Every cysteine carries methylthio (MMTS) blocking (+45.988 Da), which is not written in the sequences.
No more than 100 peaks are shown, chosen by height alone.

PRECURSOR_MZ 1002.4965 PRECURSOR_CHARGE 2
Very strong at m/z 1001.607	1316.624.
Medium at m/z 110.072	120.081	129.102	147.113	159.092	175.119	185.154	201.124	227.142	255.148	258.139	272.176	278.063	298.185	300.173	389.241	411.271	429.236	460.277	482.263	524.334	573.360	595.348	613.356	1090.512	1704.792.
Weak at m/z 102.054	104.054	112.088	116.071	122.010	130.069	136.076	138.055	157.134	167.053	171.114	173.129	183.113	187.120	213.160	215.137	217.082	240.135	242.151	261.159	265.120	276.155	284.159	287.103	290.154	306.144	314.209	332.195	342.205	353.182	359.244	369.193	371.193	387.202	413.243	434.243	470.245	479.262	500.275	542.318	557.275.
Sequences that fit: {"WISTSIPESQWQSDLAR": "90%"}
Matched intensity: 28% | Protein's organism: Gallus gallus
Ions assigned: 175.119 y(1) +R, 359.244 y(3) +LA, 1090.512 y(9), 1316.624 y(11) +PE, 1704.792 y(15), 300.173 b(2) +WI, 387.202 b(3) +S, 369.193 b(3)-H2O, 470.245 b(4)-H2O, 557.275 b(5)-H2O, 272.176 a(2), 102.054 Imm-E, 112.088 Imm-R-NH3, 159.092 Imm-W

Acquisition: The sample material stems from Gallus gallus. Experimental condition: strain: specific-pathogen-free White Leghorn; material: spleen; time: 4 days post-infection. The proteins were cleaved with trypsin. The peptides were measured on Q Exactive.